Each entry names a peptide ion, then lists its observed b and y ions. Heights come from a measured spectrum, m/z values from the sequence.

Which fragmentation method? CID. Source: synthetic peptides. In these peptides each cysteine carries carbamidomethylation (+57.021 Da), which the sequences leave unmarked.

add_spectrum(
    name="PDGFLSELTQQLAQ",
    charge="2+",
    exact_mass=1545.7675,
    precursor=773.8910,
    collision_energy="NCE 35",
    mz=[218.114, 331.198, 417.177, 459.256, 530.261, 587.315, 617.293, 688.362, 746.336, 801.446, 859.420, 930.489, 960.467, 1017.521, 1088.526, 1130.605, 1216.584, 1329.668, 1400.706],
    height=[24, 97, 122, 536, 487, 365, 341, 999, 755, 560, 950, 438, 414, 682, 731, 146, 365, 633, 999],
    annotation=["y(2)", "y(3)", "b(4)", "y(4)", "b(5)", "y(5)", "b(6)", "y(6)", "b(7)", "y(7)", "b(8)", "y(8)", "b(9)", "y(9)", "b(10)", "y(10)", "b(11)", "b(12)", "b(13)"]
)

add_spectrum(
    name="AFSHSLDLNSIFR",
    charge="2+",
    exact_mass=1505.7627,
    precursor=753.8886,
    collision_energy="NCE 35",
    mz=[306.145, 322.187, 435.271, 443.204, 522.303, 530.236, 536.757, 601.320, 636.346, 643.320, 644.836, 718.370, 749.430, 758.347, 864.457, 871.431, 977.541, 985.474, 1064.573, 1072.506, 1185.590, 1201.632, 1288.664, 1332.658],
    height=[10, 80, 50, 100, 120, 170, 20, 599, 559, 150, 170, 100, 150, 30, 609, 110, 619, 90, 999, 40, 60, 70, 60, 60],
    annotation=["b(3)", "y(2)", "y(3)", "b(4)", "y(4)", "b(5)", "b(10)++", "y(10)++", "y(5)", "b(6)", "y(11)++", "y(12)++", "y(6)", "b(7)", "y(7)", "b(8)", "y(8)", "b(9)", "y(9)", "b(10)", "b(11)", "y(10)", "y(11)", "b(12)"]
)

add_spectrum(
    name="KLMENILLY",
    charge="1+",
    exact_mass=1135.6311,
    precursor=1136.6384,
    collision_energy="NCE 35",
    mz=[502.269, 616.312, 729.396, 842.480, 955.565],
    height=[20, 30, 200, 360, 999],
    annotation=["b(4)", "b(5)", "b(6)", "b(7)", "b(8)"]
)

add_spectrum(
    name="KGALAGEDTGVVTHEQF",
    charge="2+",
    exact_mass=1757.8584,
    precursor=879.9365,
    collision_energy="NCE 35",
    mz=[370.245, 423.187, 441.282, 498.303, 509.254, 560.246, 566.767, 600.317, 627.346, 631.288, 659.799, 661.294, 668.846, 695.318, 733.368, 742.373, 751.860, 760.362, 787.378, 797.397, 815.889, 843.421, 859.431, 900.442, 916.452, 999.511, 1017.500, 1098.579, 1132.527, 1199.627, 1261.570, 1318.591, 1336.686, 1389.628, 1465.728, 1502.712, 1630.771],
    height=[40, 20, 60, 30, 20, 130, 30, 30, 80, 10, 90, 260, 100, 20, 599, 300, 50, 170, 90, 999, 140, 110, 40, 30, 40, 250, 200, 390, 90, 220, 30, 140, 120, 70, 100, 20, 20],
    annotation=["b(4)", "y(3)", "b(5)", "b(6)", "y(9)++", "y(4)", "y(10)++", "b(13)++", "b(7)", "y(11)++", "y(12)++", "y(5)", "b(14)++", "y(13)++", "b(15)++", "b(8)", "y(14)++", "y(6)", "y(15)++", "b(16)++", "y(16)++", "b(9)", "y(7)", "b(10)", "y(8)", "b(11)", "y(9)", "b(12)", "y(10)", "b(13)", "y(11)", "y(12)", "b(14)", "y(13)", "b(15)", "y(14)", "y(16)"]
)

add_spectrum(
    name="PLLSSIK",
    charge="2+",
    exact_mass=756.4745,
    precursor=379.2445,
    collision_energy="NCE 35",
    mz=[147.113, 211.144, 324.228, 347.229, 411.260, 434.261, 498.292, 547.345, 660.429],
    height=[40, 260, 40, 20, 10, 150, 20, 999, 240],
    annotation=["y(1)", "b(2)", "b(3)", "y(3)", "b(4)", "y(4)", "b(5)", "y(5)", "y(6)"]
)

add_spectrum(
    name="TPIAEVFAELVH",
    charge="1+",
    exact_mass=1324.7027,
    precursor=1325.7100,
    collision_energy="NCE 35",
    mz=[497.272, 512.271, 568.309, 611.340, 715.377, 758.408, 814.446, 829.445, 943.488, 958.488, 1014.525, 1071.572, 1127.609, 1170.641, 1224.662],
    height=[20, 50, 40, 110, 70, 130, 60, 170, 40, 569, 70, 999, 120, 669, 20],
    annotation=["y(4)", "b(5)", "y(5)", "b(6)", "y(6)", "b(7)", "y(7)", "b(8)", "y(8)", "b(9)", "y(9)", "b(10)", "y(10)", "b(11)", "y(11)"]
)

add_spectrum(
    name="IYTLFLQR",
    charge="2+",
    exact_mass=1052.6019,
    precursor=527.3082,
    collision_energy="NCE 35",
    mz=[277.155, 303.178, 378.202, 416.262, 491.286, 563.330, 638.355, 676.414, 751.439, 777.462, 879.497, 940.525],
    height=[257, 86, 143, 171, 57, 342, 57, 171, 57, 999, 57, 29],
    annotation=["b(2)", "y(2)", "b(3)", "y(3)", "b(4)", "y(4)", "b(5)", "y(5)", "b(6)", "y(6)", "b(7)", "y(7)"]
)

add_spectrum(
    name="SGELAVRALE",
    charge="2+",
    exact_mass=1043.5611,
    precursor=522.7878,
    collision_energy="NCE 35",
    mz=[148.060, 261.145, 274.103, 294.179, 329.698, 332.182, 357.201, 386.240, 387.187, 392.719, 449.261, 450.761, 458.225, 479.272, 488.283, 557.293, 587.351, 658.388, 713.394, 771.472, 784.431, 897.515, 900.515],
    height=[40, 120, 170, 10, 30, 90, 70, 20, 240, 140, 749, 60, 579, 30, 509, 280, 879, 699, 260, 280, 480, 999, 20],
    annotation=["y(1)", "y(2)", "b(3)", "y(5)++", "y(6)++", "y(3)", "b(7)++", "y(7)++", "b(4)", "b(8)++", "b(9)++", "y(8)++", "b(5)", "y(9)++", "y(4)", "b(6)", "y(5)", "y(6)", "b(7)", "y(7)", "b(8)", "b(9)", "y(8)"]
)

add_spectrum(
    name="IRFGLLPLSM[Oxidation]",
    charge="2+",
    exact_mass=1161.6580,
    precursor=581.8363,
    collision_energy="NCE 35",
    mz=[166.053, 253.085, 270.192, 366.169, 399.255, 463.222, 474.282, 499.313, 587.366, 700.450, 797.503, 893.480, 910.587, 997.619],
    height=[10, 180, 30, 20, 30, 919, 10, 30, 90, 999, 20, 60, 200, 100],
    annotation=["y(1)", "y(2)", "b(2)", "y(3)", "b(7)++", "y(4)", "b(4)", "b(9)++", "b(5)", "b(6)", "b(7)", "y(8)", "b(8)", "b(9)"]
)

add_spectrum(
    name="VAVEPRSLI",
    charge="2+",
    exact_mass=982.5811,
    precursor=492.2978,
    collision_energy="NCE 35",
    mz=[171.113, 245.186, 270.181, 293.190, 399.224, 407.245, 426.751, 442.764, 585.372, 714.414, 739.410, 813.483, 852.494, 884.520],
    height=[190, 10, 150, 30, 290, 679, 110, 70, 999, 480, 20, 579, 60, 60],
    annotation=["b(2)", "y(2)", "b(3)", "y(5)++", "b(4)", "y(7)++", "b(8)++", "y(8)++", "y(5)", "y(6)", "b(7)", "y(7)", "b(8)", "y(8)"]
)

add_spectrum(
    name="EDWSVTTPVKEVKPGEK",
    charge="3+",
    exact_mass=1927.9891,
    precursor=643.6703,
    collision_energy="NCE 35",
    mz=[245.077, 329.200, 430.230, 431.156, 457.769, 518.188, 555.830, 558.325, 572.288, 606.353, 617.257, 636.809, 657.393, 686.343, 706.411, 718.304, 750.391, 786.436, 819.352, 827.428, 842.967, 891.949, 900.481, 914.531],
    height=[20, 40, 50, 40, 20, 20, 240, 40, 20, 220, 60, 20, 999, 20, 390, 10, 589, 30, 30, 10, 330, 40, 40, 10],
    annotation=["b(2)", "y(6)++", "y(4)", "b(3)", "y(8)++", "b(4)", "y(10)++", "y(5)", "b(10)++", "y(11)++", "b(5)", "b(11)++", "y(6)", "b(12)++", "y(13)++", "b(6)", "b(13)++", "y(7)", "b(7)", "b(15)++", "y(15)++", "b(16)++", "y(16)++", "y(8)"]
)

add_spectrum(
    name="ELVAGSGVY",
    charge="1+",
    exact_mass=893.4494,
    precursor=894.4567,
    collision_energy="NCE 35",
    mz=[413.239, 425.203, 470.261, 482.225, 553.262, 557.293, 614.314, 652.330, 713.383],
    height=[24, 12, 24, 71, 223, 71, 212, 106, 999],
    annotation=["b(4)", "y(4)", "b(5)", "y(5)", "y(6)", "b(6)", "b(7)", "y(7)", "b(8)"]
)

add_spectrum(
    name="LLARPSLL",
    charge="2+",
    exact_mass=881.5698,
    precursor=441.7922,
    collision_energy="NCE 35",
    mz=[132.102, 227.175, 245.186, 298.213, 376.245, 385.250, 429.271, 454.314, 585.372, 638.398, 656.409, 751.482, 769.493],
    height=[40, 290, 20, 30, 300, 20, 180, 190, 60, 50, 999, 270, 60],
    annotation=["y(1)", "b(2)", "y(2)", "b(3)", "b(7)++", "y(7)++", "y(4)", "b(4)", "y(5)", "b(6)", "y(6)", "b(7)", "y(7)"]
)

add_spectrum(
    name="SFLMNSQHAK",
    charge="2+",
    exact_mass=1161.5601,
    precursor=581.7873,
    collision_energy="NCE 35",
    mz=[218.150, 235.108, 285.653, 342.675, 348.192, 355.209, 408.195, 464.737, 473.216, 479.232, 483.267, 508.735, 538.271, 570.299, 593.275, 680.307, 684.342, 808.366, 815.383, 928.467, 945.425, 1016.462],
    height=[90, 330, 20, 40, 370, 140, 90, 999, 20, 70, 100, 70, 230, 310, 40, 70, 619, 40, 899, 410, 140, 190],
    annotation=["y(2)", "b(2)", "y(5)++", "y(6)++", "b(3)", "y(3)", "y(7)++", "y(8)++", "b(8)++", "b(4)", "y(4)", "b(9)++", "y(9)++", "y(5)", "b(5)", "b(6)", "y(6)", "b(7)", "y(7)", "y(8)", "b(8)", "b(9)"]
)